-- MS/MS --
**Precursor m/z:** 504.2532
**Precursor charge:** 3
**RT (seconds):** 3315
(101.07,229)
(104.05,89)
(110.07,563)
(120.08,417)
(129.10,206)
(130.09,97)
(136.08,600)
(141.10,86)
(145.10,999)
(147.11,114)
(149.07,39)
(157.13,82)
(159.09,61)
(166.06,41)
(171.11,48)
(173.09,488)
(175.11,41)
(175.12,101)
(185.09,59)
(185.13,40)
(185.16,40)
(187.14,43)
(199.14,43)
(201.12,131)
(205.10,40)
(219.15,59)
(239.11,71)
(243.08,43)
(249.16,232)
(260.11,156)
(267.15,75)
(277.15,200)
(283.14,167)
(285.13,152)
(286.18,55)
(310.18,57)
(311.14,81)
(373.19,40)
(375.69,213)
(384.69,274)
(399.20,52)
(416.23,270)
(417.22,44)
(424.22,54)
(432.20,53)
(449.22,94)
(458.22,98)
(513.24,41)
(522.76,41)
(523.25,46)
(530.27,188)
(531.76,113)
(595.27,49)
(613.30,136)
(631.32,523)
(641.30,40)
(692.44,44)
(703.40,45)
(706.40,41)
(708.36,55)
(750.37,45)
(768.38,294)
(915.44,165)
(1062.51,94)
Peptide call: TALYFFHTNPSGR, probability 0.99
PTMs: none; Calculated monoisotopic mass: 1509.7365 Da; Mass error: +0.9 ppm; Intensity explained: 77%; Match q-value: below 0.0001; Precursor neutral mass: 1509.738 Da
Labelled peaks:
175.12: y1+
416.23: y4+
530.27: y5+
631.32: y6+
768.38: y7+
384.69: y7++
915.44: y8+
458.22: y8++
1062.51: y9+
531.76: y9++
613.30: y10++
173.09: b2+
286.18: b3+
399.20: y4-NH3+
513.24: y5-NH3+
750.37: y7-H2O+
375.69: y7-H2O++
449.22: y8-H2O++
522.76: y9-H2O++
523.25: y9-NH3++
145.10: a2+
157.13: internal AL-CO
185.09: internal PS
185.13: internal AL
239.11: internal HT
249.16: internal LY-CO
277.15: internal LY
283.14: internal YF-CO
285.13: internal FH
311.14: internal YF
424.22: internal LYF
432.20: internal FFH
110.07: H immonium
120.08: F immonium
136.08: Y immonium

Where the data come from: The sample was sourced from Drosophila melanogaster. Proteins were proteolysed with trypsin. Instrument and fragmentation method: Q Exactive, HCD.